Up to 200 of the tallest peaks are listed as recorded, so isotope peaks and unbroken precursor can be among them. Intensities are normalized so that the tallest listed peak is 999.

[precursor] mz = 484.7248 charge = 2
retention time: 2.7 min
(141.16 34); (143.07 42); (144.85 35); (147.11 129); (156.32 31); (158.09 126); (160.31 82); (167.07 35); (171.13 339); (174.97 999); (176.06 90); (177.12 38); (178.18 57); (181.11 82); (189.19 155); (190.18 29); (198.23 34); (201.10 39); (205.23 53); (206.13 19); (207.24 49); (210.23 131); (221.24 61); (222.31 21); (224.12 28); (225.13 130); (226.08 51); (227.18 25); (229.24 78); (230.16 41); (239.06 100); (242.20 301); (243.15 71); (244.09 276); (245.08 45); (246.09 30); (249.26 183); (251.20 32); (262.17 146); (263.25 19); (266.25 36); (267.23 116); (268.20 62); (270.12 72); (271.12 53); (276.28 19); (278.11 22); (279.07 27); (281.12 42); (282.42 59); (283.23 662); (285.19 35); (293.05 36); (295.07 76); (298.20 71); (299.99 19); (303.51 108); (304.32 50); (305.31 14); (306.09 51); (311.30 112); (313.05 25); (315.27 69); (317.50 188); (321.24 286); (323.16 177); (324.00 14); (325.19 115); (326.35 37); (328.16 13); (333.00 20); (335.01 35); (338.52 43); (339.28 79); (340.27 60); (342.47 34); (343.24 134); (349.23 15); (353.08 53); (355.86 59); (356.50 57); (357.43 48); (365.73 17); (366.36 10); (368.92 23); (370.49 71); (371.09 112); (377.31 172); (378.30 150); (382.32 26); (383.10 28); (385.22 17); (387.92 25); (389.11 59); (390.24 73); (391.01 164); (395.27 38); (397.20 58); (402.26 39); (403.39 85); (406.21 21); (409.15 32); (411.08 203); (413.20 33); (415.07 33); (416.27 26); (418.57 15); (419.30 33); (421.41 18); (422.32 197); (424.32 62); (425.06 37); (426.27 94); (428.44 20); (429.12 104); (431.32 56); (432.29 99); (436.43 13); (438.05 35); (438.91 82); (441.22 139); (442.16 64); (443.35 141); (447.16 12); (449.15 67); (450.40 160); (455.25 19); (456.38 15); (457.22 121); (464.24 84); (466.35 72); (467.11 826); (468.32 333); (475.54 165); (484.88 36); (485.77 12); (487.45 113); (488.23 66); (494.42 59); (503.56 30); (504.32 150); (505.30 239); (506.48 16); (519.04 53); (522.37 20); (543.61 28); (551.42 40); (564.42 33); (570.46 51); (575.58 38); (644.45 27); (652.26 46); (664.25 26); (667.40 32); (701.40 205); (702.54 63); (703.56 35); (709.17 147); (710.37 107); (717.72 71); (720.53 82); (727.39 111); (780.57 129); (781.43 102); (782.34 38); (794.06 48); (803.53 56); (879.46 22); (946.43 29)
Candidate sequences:
- STAGFQDSR | 0.99
Elemental formula: C39H61N13O16 | Precursor mass error: -0.9 ppm | Explained intensity: 21% | Bonds covered: 6 of 8 | Protein's organism: Mus musculus | Neutral mass: 967.435 Da
Fragment matches:
158.09,y1-NH3
171.13,b2-H2O
174.97,y1
189.19,b2
242.20,b3-H2O
262.17,y2
377.31,y3
391.01,y7 2+
441.22,y8 2+
464.24,b5
505.30,y4
506.48,y4 13C
780.57,y7

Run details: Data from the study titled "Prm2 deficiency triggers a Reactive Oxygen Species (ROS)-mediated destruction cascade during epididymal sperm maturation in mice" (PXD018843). Taxon: Mus musculus. The study asks how loss of protamine 2 causes secondary sperm defects in mice. Epididymal sperm proteomes of Prm2-deficient, heterozygous and wild-type males were compared by label-free quantitative proteomics. The digesting enzyme was trypsin. These are CID spectra acquired on LTQ Orbitrap Elite. The fragment scans are low resolution (about ±0.5 m/z).